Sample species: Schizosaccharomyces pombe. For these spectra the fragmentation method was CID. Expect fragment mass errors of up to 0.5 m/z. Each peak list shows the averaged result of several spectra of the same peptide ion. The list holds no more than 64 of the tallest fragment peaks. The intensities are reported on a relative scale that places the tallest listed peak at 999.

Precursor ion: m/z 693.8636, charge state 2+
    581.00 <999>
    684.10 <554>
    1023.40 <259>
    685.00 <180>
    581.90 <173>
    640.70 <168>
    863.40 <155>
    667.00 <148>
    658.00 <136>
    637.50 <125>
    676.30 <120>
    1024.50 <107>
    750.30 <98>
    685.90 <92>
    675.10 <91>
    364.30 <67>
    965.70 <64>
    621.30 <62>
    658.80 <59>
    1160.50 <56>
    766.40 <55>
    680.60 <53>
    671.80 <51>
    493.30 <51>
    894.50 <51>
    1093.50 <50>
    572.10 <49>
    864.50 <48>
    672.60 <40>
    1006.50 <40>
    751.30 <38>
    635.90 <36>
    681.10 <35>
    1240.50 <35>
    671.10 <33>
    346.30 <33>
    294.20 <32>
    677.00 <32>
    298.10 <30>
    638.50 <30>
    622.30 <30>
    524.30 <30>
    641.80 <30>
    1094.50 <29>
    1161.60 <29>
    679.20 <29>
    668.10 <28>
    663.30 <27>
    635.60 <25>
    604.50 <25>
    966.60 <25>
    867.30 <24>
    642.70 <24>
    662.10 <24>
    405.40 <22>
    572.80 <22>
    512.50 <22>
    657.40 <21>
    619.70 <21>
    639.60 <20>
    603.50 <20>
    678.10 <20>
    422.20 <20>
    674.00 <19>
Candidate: ILHC(cam)LEQAQFK
Probability: 99%
Modified residues: carbamidomethylation on C4; Theoretical neutral mass: 1385.7126 Da; Taxon: Schizosaccharomyces pombe; Order not shown by the fragments: none
Interpreted peaks:
294.20	y2
346.30	b3-H2O
364.30	b3
422.20	y3
493.30	y4
524.30	b4
581.00	y9^2
621.30	y5
622.30	y5 isotope
637.50	b5 or y10^2
750.30	y6
751.30	y6 isotope
766.40	b6
863.40	y7
864.50	y7 isotope
894.50	b7
1006.50	y8-NH3
1023.40	y8
1024.50	y8 isotope
1093.50	b9
1094.50	b9 isotope
1160.50	y9
1161.60	y9 isotope
1240.50	b10